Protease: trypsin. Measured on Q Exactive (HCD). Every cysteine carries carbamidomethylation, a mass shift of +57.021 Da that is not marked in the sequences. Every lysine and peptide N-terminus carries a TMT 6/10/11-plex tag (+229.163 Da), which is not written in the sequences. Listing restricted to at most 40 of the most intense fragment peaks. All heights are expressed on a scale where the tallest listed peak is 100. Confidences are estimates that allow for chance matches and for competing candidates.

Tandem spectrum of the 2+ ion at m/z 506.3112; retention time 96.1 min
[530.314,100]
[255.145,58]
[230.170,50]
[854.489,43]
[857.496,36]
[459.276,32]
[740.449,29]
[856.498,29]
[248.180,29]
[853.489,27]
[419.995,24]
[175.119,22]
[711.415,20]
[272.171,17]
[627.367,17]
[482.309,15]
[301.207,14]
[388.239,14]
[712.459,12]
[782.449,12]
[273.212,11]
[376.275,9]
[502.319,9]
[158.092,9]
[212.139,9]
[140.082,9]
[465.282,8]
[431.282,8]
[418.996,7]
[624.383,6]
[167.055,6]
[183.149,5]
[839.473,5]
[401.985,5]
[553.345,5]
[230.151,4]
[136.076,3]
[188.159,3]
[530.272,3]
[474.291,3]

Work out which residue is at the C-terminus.
The residue is arginine (R).

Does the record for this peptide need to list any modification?
No modifications to list.

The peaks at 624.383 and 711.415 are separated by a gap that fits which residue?
The separation is 87.032, consistent with serine (S) at residue mass 87.032.

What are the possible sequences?
- ASAAPLPR | 99%

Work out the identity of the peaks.
b4 at 530.314 | y2-17 at 255.145 | whole tag at 230.170 | b3 at 459.276 | b6 at 740.449 | y1 at 175.119 | y7 at 711.415 | y2 at 272.171 | b5 at 627.367 | y4 at 482.309 | b1 at 301.207 | b2 at 388.239 | a6 at 712.459 | a1 at 273.212 | a4 at 502.319 | y1-17 at 158.092 | y4-17 at 465.282 | a3 at 431.282 | y6 at 624.383 | y5 at 553.345

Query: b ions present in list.
b1, b2, b3, b4, b5 and b6.